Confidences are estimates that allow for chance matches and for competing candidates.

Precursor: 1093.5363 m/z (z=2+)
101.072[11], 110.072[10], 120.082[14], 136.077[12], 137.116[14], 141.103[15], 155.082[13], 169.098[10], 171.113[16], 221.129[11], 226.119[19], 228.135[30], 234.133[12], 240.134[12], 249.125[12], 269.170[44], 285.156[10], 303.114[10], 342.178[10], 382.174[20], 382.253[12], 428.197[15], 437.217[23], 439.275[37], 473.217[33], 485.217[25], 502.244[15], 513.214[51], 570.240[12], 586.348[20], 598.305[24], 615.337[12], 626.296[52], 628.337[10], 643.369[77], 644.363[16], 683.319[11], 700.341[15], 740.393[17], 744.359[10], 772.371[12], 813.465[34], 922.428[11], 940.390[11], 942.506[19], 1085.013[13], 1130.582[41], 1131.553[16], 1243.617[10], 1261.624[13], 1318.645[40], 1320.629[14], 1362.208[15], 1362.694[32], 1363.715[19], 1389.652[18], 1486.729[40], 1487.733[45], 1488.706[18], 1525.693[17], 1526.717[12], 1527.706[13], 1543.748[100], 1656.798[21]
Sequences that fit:
1. GIGMGNIGPAGMGMEGIGFGINK[Label:13C(6)15N(2)], probability 0.99
Theoretical neutral mass: 2185.0574 Da
Precursor error: +0.3 ppm
Matched intensity: 65%
Cleavages seen: 15 of 22
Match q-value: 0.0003
Source protein: Heterogeneous nuclear ribonucleoprotein M (HNRNPM, P52272)
Protein's organism: Homo sapiens
Precursor neutral mass: 2185.058 Da
Order not fixed by the main ion series: G1-I2, M4-I7, G13-M14, G16-I17, N22-K23
Ions assigned: [(1543.748, "y16"), (643.369, "y6"), (626.296, "b7-NH3"), (513.214, "b6-NH3"), (1487.733, "y15 iso1"), (269.170, "y2"), (1130.582, "y11"), (1318.645, "y13"), (1486.729, "y15"), (439.275, "y4"), (813.465, "y8"), (228.135, "b3"), (586.348, "y5"), (226.119, "internal-GPA"), (942.506, "y9"), (1389.652, "y14"), (1525.693, "b17-H2O"), (171.113, "b2"), (141.103, "internal-PA-CO"), (700.341, "b8"), (137.116, "y1-H2O"), (120.082, "imm. F"), (1261.624, "y12"), (1085.013, "prec-NH3^2"), (155.082, "internal-GP"), (382.253, "y3"), (1526.717, "y16-NH3"), (772.371, "y16^2"), (683.319, "b8-NH3"), (1243.617, "y12-H2O"), (169.098, "internal-PA"), (285.156, "internal-GNI"), (303.114, "internal-MGN"), (342.178, "internal-GNIG")]

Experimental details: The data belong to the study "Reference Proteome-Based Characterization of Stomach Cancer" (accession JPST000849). The sample was sourced from Homo sapiens. Proteolytic enzyme: trypsin. Instrument: Q Exactive, HCD.